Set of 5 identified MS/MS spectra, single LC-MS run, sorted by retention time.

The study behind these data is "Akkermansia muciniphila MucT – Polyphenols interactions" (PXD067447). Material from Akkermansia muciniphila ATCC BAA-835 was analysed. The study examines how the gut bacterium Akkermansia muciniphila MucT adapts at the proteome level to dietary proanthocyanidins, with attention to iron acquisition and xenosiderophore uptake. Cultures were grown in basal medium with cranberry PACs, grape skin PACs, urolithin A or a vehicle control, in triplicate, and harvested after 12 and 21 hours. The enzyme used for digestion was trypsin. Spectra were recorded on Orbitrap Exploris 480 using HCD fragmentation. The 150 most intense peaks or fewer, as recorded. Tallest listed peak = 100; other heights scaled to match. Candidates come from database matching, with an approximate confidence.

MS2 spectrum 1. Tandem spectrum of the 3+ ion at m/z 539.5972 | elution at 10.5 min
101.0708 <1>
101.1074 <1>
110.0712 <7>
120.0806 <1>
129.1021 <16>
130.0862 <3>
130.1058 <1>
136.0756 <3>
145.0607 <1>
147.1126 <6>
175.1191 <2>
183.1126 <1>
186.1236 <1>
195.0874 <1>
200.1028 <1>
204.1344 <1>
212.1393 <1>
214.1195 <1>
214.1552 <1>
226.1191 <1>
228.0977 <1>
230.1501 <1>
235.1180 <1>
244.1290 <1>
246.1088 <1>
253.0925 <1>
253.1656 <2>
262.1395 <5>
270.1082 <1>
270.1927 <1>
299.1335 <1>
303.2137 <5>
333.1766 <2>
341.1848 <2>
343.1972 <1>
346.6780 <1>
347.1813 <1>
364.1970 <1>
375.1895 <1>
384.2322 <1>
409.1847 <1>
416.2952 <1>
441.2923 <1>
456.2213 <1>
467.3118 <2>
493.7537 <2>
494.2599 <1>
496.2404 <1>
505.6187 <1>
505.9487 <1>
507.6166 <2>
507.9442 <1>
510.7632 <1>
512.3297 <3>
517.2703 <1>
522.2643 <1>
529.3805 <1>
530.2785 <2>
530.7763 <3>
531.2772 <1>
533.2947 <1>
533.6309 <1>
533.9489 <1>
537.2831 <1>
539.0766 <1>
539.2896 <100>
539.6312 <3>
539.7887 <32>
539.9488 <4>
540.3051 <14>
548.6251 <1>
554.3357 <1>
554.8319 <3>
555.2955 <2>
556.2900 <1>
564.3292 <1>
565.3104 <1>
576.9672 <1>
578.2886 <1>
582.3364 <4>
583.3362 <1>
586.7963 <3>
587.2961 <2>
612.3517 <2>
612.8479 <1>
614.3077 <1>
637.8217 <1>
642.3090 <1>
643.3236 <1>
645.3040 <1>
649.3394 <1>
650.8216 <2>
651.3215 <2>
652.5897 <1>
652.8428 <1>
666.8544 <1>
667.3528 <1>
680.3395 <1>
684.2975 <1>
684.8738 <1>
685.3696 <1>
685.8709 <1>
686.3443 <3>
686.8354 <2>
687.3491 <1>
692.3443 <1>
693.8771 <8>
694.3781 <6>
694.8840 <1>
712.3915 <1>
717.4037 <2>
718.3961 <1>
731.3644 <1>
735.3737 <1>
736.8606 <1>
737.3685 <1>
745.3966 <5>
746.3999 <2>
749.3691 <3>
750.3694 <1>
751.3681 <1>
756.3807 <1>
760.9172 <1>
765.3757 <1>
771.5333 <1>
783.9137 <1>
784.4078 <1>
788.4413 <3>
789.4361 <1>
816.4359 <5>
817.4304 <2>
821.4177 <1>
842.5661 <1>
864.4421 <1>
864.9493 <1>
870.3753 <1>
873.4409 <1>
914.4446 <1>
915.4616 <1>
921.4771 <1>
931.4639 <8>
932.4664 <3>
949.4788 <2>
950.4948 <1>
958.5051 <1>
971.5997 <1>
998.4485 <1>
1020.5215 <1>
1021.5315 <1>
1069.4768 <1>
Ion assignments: Q immonium at 101.0708 | K immonium at 101.1074 | b2 at 145.0607 | y1 at 175.1191 | b3-18 at 228.0977 | b3 at 246.1088 | b4-18 at 299.1335 | y2 at 303.2137 | y8(2+) at 493.7537 | y8(2+) M+1 at 494.2599 | y9(2+) at 586.7963 | y9(2+) M+1 at 587.2961 | y10-17(2+) at 642.3090 | y10(2+) at 650.8216 | y10(2+) M+1 at 651.3215 | y5-18 at 685.3696 | y11(2+) at 686.3443 | y12(2+) at 736.8606 | y12(2+) M+1 at 737.3685 | y13(2+) at 765.3757
Ranking:
- SGTAQWGPEREDKR [probable]
PTMs: none; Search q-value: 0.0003; Source protein: Peptidoglycan glycosyltransferase (Amuc_0514, B2UNY2)
Likely also present: RGIGPTYADK (2+, m/z 539.29): y1 at 147.1126 | y2 at 262.1395 | y3 at 333.1766 | b4 at 384.2322 | y4 at 496.2404 | b6 at 582.3364 | b7 at 745.3966 | b8 at 816.4359 | y8 at 864.4421 | b9 at 931.4639

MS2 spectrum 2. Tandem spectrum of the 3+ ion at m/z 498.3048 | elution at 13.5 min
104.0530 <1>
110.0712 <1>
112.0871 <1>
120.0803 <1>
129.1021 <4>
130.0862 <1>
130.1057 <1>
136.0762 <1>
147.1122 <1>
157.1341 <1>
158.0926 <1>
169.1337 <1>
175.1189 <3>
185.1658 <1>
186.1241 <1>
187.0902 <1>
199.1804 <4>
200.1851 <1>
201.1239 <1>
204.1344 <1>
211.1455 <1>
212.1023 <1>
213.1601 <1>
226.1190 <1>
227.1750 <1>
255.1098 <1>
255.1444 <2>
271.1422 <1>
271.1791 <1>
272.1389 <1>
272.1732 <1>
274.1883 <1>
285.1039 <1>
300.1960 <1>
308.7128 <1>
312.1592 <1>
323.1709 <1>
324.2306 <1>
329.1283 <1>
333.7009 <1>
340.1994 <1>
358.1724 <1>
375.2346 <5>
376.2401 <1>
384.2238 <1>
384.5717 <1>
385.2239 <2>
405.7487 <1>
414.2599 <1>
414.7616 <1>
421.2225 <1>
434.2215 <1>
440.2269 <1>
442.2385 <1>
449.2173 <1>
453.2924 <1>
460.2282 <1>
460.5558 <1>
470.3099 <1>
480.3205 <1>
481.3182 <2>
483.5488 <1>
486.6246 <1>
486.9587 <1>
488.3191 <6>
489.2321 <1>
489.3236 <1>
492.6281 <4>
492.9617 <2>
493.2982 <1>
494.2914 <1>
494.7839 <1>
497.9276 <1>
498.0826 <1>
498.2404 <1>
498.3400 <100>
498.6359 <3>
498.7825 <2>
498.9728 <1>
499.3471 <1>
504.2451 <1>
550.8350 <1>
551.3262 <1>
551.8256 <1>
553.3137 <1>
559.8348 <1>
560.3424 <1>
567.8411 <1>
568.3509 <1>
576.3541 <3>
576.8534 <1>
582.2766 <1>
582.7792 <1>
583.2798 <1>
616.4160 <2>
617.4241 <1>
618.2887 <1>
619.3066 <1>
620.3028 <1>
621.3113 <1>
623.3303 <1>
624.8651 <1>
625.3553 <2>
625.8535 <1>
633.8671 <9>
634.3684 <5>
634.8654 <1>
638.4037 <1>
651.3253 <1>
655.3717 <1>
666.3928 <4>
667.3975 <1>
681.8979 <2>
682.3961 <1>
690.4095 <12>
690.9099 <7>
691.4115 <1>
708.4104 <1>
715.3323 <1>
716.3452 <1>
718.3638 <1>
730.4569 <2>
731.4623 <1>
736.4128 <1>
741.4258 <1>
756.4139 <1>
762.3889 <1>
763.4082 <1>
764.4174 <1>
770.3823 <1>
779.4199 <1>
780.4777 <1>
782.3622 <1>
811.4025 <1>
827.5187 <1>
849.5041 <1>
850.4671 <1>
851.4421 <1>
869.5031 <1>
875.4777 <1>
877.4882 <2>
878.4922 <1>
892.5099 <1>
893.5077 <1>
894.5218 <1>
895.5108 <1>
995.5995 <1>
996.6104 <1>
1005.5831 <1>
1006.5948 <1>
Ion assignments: R-17 immonium at 112.0871 | y1-17 at 158.0926 | y1 at 175.1189 | a2 at 199.1804 | a2 M+1 at 200.1851 | internal-TV at 201.1239 | internal-PN at 212.1023 | b2 at 227.1750 | y2 at 274.1883 | y5-17(2+) at 300.1960 | y5(2+) at 308.7128 | b6(2+) at 333.7009 | internal-PNK at 340.1994 | y3 at 375.2346 | y3 M+1 at 376.2401 | y10(3+) at 384.5717 | y7-17(2+) at 405.7487 | y7(2+) at 414.2599 | y7(2+) M+1 at 414.7616 | internal-DRPA at 440.2269 | y4-18 at 470.3099 | y4 at 488.3191 | y4 M+1 at 489.3236 | p-17(3+) at 492.6281 | p-17(3+) M+1 at 492.9617 | p-17(3+) M+2 at 493.2982 | b9-18(2+) at 494.2914 | b9-17(2+) at 494.7839 | b10-18(2+) at 550.8350 | b10-17(2+) at 551.3262 | b10-17(2+) M+1 at 551.8256 | b10(2+) at 559.8348 | y10-17(2+) at 567.8411 | y10(2+) at 576.3541 | y10(2+) M+1 at 576.8534 | y5 at 616.4160 | y5 M+1 at 617.4241 | y11-18(2+) at 624.8651 | y11-17(2+) at 625.3553 | y11-17(2+) M+1 at 625.8535 | y11(2+) at 633.8671 | y11(2+) M+1 at 634.3684 | y11(2+) M+2 at 634.8654 | b6 at 666.3928 | b6 M+1 at 667.3975 | y12-17(2+) at 681.8979 | y12-17(2+) M+1 at 682.3961 | y12(2+) at 690.4095 | y12(2+) M+1 at 690.9099 | y12(2+) M+2 at 691.4115 | y6 at 730.4569 | y6 M+1 at 731.4623 | b8 at 877.4882 | b8 M+1 at 878.4922 | y9 at 995.5995 | y9 M+1 at 996.6104 | b9 at 1005.5831 | b9 M+1 at 1006.5948
Ranking:
- IIDRPAPNKITVR [confident]
PTMs: none; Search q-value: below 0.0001; Source protein: Alpha-1,3-galactosidase A (glaA, B2UL12)

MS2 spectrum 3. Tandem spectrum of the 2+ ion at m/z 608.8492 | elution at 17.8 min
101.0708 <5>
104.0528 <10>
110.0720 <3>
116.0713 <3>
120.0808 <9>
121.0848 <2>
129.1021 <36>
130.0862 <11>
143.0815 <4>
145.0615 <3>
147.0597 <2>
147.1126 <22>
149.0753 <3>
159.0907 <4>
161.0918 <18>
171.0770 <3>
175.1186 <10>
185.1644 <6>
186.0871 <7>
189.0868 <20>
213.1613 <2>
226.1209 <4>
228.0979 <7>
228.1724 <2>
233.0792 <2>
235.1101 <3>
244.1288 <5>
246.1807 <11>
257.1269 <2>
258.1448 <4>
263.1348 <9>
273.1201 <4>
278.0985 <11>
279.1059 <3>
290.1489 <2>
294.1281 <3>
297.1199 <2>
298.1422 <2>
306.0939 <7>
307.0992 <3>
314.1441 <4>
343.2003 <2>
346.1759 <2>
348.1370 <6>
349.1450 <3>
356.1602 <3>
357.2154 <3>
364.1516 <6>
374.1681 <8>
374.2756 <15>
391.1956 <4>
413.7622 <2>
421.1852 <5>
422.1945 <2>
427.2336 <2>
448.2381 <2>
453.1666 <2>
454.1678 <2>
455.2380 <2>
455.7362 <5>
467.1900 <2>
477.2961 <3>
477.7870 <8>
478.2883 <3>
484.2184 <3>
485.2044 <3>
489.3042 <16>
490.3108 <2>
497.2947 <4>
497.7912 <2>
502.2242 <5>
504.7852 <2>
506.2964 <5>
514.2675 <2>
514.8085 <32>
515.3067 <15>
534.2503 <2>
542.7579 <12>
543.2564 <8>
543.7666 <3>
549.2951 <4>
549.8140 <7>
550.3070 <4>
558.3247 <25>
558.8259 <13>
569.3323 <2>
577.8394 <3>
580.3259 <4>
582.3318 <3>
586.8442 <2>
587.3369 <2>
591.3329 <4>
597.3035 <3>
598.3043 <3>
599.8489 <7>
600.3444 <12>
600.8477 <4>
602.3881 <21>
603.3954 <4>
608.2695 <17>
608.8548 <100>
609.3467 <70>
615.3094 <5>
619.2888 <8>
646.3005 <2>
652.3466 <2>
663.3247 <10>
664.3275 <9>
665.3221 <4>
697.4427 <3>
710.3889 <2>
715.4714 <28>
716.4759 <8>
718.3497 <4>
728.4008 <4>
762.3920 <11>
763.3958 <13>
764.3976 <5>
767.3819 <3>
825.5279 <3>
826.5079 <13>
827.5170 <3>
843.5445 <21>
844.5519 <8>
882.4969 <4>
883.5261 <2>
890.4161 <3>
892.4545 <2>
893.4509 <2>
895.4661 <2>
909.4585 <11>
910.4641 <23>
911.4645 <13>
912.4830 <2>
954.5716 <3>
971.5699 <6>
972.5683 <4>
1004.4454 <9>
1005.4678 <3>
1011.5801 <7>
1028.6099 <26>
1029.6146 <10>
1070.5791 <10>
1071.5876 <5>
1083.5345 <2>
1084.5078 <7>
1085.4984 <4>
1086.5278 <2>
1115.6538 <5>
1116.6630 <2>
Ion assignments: Q immonium at 101.0708 | y1-18 at 129.1021 | y1-17 at 130.0862 | internal-SG at 145.0615 | y1 at 147.1126 | a2 at 161.0918 | b2-18 at 171.0770 | internal-GQ at 186.0871 | b2 at 189.0868 | b3-18 at 228.0979 | y2-18 at 228.1724 | internal-DK at 244.1288 | y2 at 246.1807 | internal-QQ at 257.1269 | internal-SGQ at 273.1201 | internal-GQQ at 314.1441 | internal-DKV at 343.2003 | b4-18 at 356.1602 | internal-LDK at 357.2154 | b4 at 374.1681 | y3 at 374.2756 | y8-18(2+) at 477.2961 | y8-17(2+) at 477.7870 | y8-17(2+) M+1 at 478.2883 | b5-18 at 484.2184 | b5-17 at 485.2044 | y4 at 489.3042 | y4 M+1 at 490.3108 | b5 at 502.2242 | y9-17(2+) at 506.2964 | y9(2+) at 514.8085 | y9(2+) M+1 at 515.3067 | y10-17(2+) at 549.8140 | y10(2+) at 558.3247 | y10(2+) M+1 at 558.8259 | b6-18 at 597.3035 | p-18(2+) at 599.8489 | y5 at 602.3881 | y5 M+1 at 603.3954 | b6 at 615.3094 | b7-18 at 710.3889 | y6 at 715.4714 | y6 M+1 at 716.4759 | b7 at 728.4008 | y7-18 at 825.5279 | y7-17 at 826.5079 | y7-17 M+1 at 827.5170 | y8-17 at 954.5716 | y9-17 at 1011.5801 | y9 at 1028.6099 | y9 M+1 at 1029.6146 | b10 at 1070.5791 | b10 M+1 at 1071.5876 | y10 at 1115.6538 | y10 M+1 at 1116.6630
Ranking:
- TSGQQLLDKVK [confident]
PTMs: none; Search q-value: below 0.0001; Source protein: Ice-binding protein C-terminal domain-containing protein (Amuc_0789, B2UQ88)

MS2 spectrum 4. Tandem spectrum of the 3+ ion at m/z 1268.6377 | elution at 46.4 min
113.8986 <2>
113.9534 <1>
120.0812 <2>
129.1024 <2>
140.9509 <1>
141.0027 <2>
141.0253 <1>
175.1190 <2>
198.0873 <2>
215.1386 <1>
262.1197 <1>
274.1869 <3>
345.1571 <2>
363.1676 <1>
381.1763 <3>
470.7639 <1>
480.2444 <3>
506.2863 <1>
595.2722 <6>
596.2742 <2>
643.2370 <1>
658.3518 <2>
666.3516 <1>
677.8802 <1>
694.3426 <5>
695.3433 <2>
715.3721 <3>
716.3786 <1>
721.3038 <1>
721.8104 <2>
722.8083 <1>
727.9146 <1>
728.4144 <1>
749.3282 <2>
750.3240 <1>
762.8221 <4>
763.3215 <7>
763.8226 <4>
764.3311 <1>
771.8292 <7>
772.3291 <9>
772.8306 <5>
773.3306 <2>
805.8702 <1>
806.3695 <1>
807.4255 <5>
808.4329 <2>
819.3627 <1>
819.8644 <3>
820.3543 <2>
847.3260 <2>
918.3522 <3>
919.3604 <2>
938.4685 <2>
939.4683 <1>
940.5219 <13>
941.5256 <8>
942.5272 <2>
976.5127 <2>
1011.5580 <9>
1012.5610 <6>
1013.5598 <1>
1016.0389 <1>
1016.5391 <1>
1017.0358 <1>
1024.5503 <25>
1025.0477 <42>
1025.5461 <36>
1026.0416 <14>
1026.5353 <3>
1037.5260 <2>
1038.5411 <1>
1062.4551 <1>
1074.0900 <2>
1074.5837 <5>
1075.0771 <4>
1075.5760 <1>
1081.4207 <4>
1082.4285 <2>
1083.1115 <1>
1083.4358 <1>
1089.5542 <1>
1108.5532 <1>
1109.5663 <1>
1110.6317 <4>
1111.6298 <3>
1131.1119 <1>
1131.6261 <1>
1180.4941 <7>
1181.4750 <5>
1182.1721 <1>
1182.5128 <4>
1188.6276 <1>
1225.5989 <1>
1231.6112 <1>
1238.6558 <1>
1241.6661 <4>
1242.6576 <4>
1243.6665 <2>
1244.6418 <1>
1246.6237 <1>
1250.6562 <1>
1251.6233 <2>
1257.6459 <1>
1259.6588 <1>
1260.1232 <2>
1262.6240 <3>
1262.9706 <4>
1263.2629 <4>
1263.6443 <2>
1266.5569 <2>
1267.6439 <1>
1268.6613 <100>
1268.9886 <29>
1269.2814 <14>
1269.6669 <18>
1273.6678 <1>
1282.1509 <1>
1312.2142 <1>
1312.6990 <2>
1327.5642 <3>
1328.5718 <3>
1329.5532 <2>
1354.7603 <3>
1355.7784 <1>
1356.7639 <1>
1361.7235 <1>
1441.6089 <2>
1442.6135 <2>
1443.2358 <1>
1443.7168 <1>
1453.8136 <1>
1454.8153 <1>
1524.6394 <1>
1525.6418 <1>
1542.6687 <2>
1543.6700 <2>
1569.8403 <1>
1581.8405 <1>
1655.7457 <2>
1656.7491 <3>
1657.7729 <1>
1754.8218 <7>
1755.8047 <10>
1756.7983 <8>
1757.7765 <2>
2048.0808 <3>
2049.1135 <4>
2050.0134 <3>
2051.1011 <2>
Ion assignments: F immonium at 120.0812 | y1 at 175.1190 | b2 at 215.1386 | y2 at 274.1869 | internal-FNT-18 at 345.1571 | internal-FNT at 363.1676 | internal-PPAD at 381.1763 | y9(2+) at 470.7639 | internal-PPADV at 480.2444 | y10(2+) at 506.2863 | internal-PPADVD at 595.2722 | internal-PPADVD M+1 at 596.2742 | y6 at 658.3518 | y13(2+) at 677.8802 | y7 at 715.3721 | y7 M+1 at 716.3786 | y9 at 940.5219 | y9 M+1 at 941.5256 | y9 M+2 at 942.5272 | y10 at 1011.5580 | y10 M+1 at 1012.5610 | y10 M+2 at 1013.5598 | y20-17(2+) at 1016.0389 | y20-17(2+) M+1 at 1016.5391 | y20-17(2+) M+2 at 1017.0358 | y20(2+) at 1024.5503 | y20(2+) M+1 at 1025.0477 | y20(2+) M+2 at 1025.5461 | y20(2+) M+3 at 1026.0416 | y21(2+) at 1074.0900 | y21(2+) M+1 at 1074.5837 | y21(2+) M+2 at 1075.0771 | y21(2+) M+3 at 1075.5760 | y11 at 1110.6317 | y11 M+1 at 1111.6298 | b11 at 1182.5128 | y12 at 1241.6661 | p-18(3+) at 1262.6240 | y13 at 1354.7603 | y14 at 1453.8136 | y14 M+1 at 1454.8153 | b15 at 1657.7729 | y20 at 2048.0808
Ranking:
- TLCCSHGFAYVFNTIVPPADVDVIMVAPKGPGTEVR [probable]
PTMs: none; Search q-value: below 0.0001; Source protein: Ketol-acid reductoisomerase (NADP(+)) (ilvC, B2URB8)

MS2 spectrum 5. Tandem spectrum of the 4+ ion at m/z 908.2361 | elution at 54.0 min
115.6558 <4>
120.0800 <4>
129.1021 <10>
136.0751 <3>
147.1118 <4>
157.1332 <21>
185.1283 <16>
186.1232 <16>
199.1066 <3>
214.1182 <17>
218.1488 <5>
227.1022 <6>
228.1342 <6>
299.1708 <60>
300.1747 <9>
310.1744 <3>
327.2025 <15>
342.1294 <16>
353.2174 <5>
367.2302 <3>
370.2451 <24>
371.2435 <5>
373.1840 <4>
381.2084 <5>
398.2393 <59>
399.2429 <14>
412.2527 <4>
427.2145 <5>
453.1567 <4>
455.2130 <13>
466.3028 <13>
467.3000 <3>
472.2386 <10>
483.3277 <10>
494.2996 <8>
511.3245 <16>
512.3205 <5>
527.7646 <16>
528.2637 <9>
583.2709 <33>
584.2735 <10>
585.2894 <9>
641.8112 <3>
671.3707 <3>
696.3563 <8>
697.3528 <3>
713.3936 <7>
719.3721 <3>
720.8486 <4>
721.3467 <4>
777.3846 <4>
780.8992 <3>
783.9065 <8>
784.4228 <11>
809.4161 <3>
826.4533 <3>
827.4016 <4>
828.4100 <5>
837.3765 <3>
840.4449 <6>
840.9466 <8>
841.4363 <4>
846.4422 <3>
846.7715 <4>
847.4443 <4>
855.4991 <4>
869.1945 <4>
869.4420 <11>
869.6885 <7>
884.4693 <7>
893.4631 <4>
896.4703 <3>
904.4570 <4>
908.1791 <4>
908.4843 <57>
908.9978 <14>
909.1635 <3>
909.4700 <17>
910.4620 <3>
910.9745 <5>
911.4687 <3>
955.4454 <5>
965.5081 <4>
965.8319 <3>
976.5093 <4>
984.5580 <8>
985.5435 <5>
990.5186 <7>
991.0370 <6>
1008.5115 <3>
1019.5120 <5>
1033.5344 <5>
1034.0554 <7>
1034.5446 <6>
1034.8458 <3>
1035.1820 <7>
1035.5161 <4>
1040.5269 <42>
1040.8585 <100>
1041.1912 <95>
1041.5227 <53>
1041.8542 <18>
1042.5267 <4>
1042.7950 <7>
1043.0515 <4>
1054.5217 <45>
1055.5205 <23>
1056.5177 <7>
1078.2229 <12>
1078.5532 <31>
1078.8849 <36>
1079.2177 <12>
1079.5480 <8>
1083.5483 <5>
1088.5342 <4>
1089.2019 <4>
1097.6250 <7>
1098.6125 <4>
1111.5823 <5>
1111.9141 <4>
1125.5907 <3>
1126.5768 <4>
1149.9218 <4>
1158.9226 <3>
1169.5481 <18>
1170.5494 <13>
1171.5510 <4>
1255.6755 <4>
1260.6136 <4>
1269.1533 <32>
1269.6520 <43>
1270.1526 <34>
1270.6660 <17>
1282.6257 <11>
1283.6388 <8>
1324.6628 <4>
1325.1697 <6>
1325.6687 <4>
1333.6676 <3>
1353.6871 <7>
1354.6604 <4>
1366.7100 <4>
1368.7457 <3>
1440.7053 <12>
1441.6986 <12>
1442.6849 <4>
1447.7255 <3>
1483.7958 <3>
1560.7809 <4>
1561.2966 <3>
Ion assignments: F immonium at 120.0800 | y1-18 at 129.1021 | Y immonium at 136.0751 | y1 at 147.1118 | a2 at 157.1332 | b2 at 185.1283 | internal-KG at 186.1232 | internal-PE-28 at 199.1066 | internal-NV at 214.1182 | y2 at 218.1488 | internal-PE at 227.1022 | internal-LN at 228.1342 | b3 at 299.1708 | b3 M+1 at 300.1747 | internal-LNV at 327.2025 | internal-PED at 342.1294 | a4 at 370.2451 | internal-QPF at 373.1840 | b4-17 at 381.2084 | b4 at 398.2393 | b4 M+1 at 399.2429 | internal-LPED at 455.2130 | a5 at 483.3277 | b5-17 at 494.2996 | b5 at 511.3245 | y9(2+) at 527.7646 | y9(2+) M+1 at 528.2637 | internal-PEDLQ at 583.2709 | internal-PEDLQ M+1 at 584.2735 | y16(3+) at 585.2894 | y11(2+) at 641.8112 | y6-17 at 696.3563 | y6 at 713.3936 | y13(2+) at 720.8486 | y13(2+) M+1 at 721.3467 | y14(2+) at 777.3846 | y7 at 828.4100 | y23(3+) at 846.4422 | y23(3+) M+1 at 846.7715 | b9 at 965.5081 | y18(2+) at 990.5186 | y28(3+) at 1040.5269 | y28(3+) M+1 at 1040.8585 | y28(3+) M+2 at 1041.1912 | y28(3+) M+3 at 1041.5227 | y9 at 1054.5217 | y9 M+1 at 1055.5205 | y9 M+2 at 1056.5177 | y29(3+) at 1078.2229 | y29(3+) M+1 at 1078.5532 | y29(3+) M+2 at 1078.8849 | y29(3+) M+3 at 1079.2177 | y10 at 1169.5481 | y10 M+1 at 1170.5494 | y10 M+2 at 1171.5510 | y23(2+) at 1269.1533 | y23(2+) M+1 at 1269.6520 | y23(2+) M+2 at 1270.1526 | y11 at 1282.6257 | y11 M+1 at 1283.6388 | y24-17(2+) at 1324.6628 | y24-17(2+) M+1 at 1325.1697 | y24-17(2+) M+2 at 1325.6687 | y12 at 1353.6871 | y13 at 1440.7053 | y13 M+1 at 1441.6986 | b13-18 at 1447.7255
Ranking:
- ALNVLPEDLQPFQKGLIAEISALDPEDKYGFAK [confident]
PTMs: none; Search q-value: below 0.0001; Source protein: Thioredoxin domain (Amuc_1841, B2UN47)